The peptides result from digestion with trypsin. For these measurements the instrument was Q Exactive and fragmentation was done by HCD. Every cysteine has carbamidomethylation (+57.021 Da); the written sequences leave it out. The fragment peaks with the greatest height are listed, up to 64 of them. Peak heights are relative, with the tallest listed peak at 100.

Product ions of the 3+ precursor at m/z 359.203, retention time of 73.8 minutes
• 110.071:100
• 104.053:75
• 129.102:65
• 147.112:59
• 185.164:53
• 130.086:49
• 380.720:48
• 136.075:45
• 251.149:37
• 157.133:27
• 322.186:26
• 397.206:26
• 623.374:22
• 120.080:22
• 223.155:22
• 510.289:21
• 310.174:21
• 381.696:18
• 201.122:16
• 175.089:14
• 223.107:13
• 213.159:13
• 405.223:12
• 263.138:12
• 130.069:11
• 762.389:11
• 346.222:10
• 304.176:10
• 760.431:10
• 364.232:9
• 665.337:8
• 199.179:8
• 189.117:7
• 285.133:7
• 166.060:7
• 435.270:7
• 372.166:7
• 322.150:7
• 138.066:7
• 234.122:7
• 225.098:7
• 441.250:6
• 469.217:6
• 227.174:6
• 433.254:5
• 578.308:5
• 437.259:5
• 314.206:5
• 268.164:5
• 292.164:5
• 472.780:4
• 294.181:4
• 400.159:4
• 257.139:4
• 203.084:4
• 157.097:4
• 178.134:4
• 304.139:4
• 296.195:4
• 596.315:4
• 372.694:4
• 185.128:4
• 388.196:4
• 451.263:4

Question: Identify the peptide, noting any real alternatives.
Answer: MALHLLSYK (confidence 99%)

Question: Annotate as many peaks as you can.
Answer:
- 147.112: y1 +K
- 310.174: y2 +Y
- 397.206: y3 +S
- 510.289: y4 +L
- 623.374: y5 +L
- 760.431: y6 +H
- 380.720: y6(2+)
- 437.259: y7(2+) +L
- 472.780: y8(2+) +A
- 203.084: b2 +MA
- 129.102: y1-H2O
- 130.086: y1-NH3
- 292.164: y2-H2O
- 175.089: a2
- 157.133: int AL-CO
- 185.128: int AL
- 199.179: int LL-CO
- 201.122: int LS
- 223.155: int LH-CO
- 227.174: int LL
- 251.149: int LH
- 296.195: int LLS-H2O
- 314.206: int LLS
- 322.186: int ALH
- 364.232: int LHL
- 435.270: int ALHL
- 451.263: int HLLS
- 104.053: immonium M
- 110.071: immonium H
- 136.075: immonium Y

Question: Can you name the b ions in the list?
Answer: b2.

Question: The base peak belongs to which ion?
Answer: The signal at m/z 110.071 is annotated immonium H: the immonium ion of histidine.